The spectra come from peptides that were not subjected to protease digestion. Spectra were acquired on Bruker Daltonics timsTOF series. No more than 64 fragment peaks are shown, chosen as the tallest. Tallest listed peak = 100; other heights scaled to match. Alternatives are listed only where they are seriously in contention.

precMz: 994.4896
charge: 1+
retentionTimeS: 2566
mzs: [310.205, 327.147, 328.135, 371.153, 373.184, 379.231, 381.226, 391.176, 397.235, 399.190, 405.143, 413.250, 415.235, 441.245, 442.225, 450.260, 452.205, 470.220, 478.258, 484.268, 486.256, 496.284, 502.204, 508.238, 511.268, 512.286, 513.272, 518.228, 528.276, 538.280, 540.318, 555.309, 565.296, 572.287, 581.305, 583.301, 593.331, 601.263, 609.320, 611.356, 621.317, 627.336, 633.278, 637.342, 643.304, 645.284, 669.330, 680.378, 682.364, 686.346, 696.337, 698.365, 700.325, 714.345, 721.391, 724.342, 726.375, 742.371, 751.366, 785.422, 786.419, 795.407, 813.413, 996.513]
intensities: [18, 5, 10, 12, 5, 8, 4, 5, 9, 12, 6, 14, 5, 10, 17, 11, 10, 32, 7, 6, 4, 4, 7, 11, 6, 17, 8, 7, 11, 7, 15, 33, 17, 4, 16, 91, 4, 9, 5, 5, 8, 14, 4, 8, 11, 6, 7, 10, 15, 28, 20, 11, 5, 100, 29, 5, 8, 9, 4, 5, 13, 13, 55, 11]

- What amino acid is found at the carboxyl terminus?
  The residue is tyrosine (Y).

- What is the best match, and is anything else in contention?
  ADSPVLMVY
Match confidence: 99%
Runners-up: none in contention

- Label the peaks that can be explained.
  310.205 [int. PVL]; 371.153 [b4]; 397.235 [int. SPVL]; 399.190 [int. DSPV]; 441.245 [int. PVLM]; 442.225 [a5]; 470.220 [b5]; 540.318 [int. PVLMV]; 555.309 [a6]; 565.296 [b6-H2O]; 583.301 [b6]; 686.346 [a7]; 696.337 [b7-H2O]; 714.345 [b7]; 721.391 [y6]; 785.422 [a8]; 795.407 [b8-H2O]; 813.413 [b8]

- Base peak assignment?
  Ion: b7. m/z: 714.345. Corresponds to the first 7 residues (ADSPVLM), charge 1+.

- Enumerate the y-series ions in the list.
  y6.

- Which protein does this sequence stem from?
  Heterogeneous nuclear ribonucleoprotein L (HNRNPL, P14866), residues 379 to 387.